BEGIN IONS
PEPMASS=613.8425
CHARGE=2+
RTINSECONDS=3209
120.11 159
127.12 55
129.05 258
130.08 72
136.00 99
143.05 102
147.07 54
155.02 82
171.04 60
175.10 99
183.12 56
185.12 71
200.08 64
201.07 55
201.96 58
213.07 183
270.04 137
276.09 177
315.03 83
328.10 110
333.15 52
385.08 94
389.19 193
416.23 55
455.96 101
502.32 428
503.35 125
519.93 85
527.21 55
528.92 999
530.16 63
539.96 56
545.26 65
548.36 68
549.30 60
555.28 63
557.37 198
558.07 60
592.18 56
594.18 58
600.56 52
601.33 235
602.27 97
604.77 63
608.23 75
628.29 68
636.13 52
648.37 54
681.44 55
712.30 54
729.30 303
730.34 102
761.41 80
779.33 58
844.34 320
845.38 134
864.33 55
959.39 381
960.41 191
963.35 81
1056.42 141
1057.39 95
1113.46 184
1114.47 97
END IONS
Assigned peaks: y1+ +R at 175.10 | y2+ +T at 276.09 | y3+ +I at 389.19 | y4+ +L at 502.32 | y5+ +V at 601.33 | y6+ +Q at 729.30 | y7+ +D at 844.34 | y8+ +D at 959.39 | y9+ +P at 1056.42 | y9++ at 528.92 | y10+ +G at 1113.46 | y10++ at 557.37 | b2+ +LG at 171.04 | y6-NH3+ at 712.30 | y9-H2O++ at 519.93 | b6-H2O+ at 608.23 | a2+ at 143.05 | precursor-H2O++ at 604.77 | y4+ isotope at 503.35 | y5+ isotope at 602.27 | y6+ isotope at 730.34 | y7+ isotope at 845.38 | y8+ isotope at 960.41 | y9+ isotope at 1057.39 | y10+ isotope at 1114.47
Peptide call: LGPDDQVLITR
P(correct): 0.99
Theoretical neutral mass: 1225.6667 Da | Precursor mass error: +3.1 ppm | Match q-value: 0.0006 | Order not fixed by the main ion series: none

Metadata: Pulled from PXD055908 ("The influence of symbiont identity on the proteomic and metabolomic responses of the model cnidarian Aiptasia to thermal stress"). Sample origin: Exaiptasia diaphana. Sample details: material: host tissue fraction (symbionts removed). Protease: trypsin. The mass spectrometer used was Orbitrap Fusion Lumos, with HCD as the fragmentation method. Low-resolution MS/MS; allow 0.5 m/z on fragment masses.